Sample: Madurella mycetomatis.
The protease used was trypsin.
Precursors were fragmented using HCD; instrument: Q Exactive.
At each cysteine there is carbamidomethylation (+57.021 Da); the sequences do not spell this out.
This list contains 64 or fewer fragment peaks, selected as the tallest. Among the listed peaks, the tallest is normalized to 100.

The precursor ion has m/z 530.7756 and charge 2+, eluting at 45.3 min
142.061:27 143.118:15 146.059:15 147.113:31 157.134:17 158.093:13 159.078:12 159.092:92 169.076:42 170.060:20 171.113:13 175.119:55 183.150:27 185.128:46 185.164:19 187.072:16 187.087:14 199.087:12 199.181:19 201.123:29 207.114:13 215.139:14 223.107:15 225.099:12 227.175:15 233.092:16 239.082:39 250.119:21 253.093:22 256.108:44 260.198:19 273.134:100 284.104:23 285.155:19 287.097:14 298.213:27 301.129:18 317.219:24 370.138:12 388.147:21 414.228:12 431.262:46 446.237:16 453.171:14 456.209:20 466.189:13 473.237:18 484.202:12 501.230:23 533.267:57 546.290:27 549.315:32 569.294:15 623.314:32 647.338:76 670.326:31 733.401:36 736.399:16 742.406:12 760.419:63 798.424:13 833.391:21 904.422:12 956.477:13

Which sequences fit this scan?
NWLTDNGLK [firm, 99%]

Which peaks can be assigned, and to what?
147.113 (y1+); 159.092 (immonium W); 260.198 (y2+); 273.134 (a2+); 284.104 (b2-NH3+); 285.155 (int(NGL)); 287.097 (int(DNG)); 301.129 (b2+); 317.219 (y3+); 388.147 (int(TDNG)); 431.262 (y4+); 546.290 (y5+); 647.338 (y6+); 742.406 (y7-H2O+); 760.419 (y7+)

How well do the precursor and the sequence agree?
Taking 530.7747 as the calculated m/z, the error equals +1.6 ppm.

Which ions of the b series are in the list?
b2.

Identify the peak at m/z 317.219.
Peak m/z 317.219 -> y3+: the last 3 residues (GLK), charge 1+.

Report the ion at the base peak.
Assignment for m/z 273.134: a2+, i.e. the first 2 residues (NW), charge 1+, minus CO.